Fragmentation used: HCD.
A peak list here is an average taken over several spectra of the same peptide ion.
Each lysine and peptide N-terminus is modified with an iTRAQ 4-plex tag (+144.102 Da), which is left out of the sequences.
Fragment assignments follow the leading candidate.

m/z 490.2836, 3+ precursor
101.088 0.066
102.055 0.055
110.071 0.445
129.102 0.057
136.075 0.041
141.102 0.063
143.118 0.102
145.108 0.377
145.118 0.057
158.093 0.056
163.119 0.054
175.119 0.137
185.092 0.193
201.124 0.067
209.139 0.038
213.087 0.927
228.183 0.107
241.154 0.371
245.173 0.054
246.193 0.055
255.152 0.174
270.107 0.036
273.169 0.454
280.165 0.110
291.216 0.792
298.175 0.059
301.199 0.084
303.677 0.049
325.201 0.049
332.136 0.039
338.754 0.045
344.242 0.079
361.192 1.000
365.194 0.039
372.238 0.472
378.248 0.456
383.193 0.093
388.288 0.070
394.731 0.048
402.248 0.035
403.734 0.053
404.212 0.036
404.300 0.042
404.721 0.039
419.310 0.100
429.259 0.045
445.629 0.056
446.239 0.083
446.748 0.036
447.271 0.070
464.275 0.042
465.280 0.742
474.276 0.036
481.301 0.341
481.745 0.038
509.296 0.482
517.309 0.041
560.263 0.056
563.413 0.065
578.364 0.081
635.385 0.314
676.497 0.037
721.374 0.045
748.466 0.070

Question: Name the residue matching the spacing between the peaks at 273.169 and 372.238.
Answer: The spacing of 99.069 matches valine (V), whose residue mass is 99.068.

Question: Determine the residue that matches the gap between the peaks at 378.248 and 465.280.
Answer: They sit 87.032 apart, and that matches serine (S) (residue mass 87.032).

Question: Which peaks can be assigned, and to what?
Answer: 110.071 = H immonium; 145.108 = whole tag; 185.092 = int(PD-CO); 201.124 = int(IS); 213.087 = int(PD); 245.173 = a1; 255.152 = b3++; 273.169 = b1; 291.216 = y1; 303.677 = b4++; 344.242 = a2; 361.192 = b5++; 372.238 = b2; 378.248 = y2; 383.193 = int(PDIG); 447.271 = y3-H2O; 465.280 = y3; 481.301 = a3; 509.296 = b3; 578.364 = y4; 635.385 = y5; 721.374 = b5; 748.466 = y6

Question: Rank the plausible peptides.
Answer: QVHPDIGISSK
Match probability: 99%

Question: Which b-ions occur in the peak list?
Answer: b1, b2, b3, b4 and b5.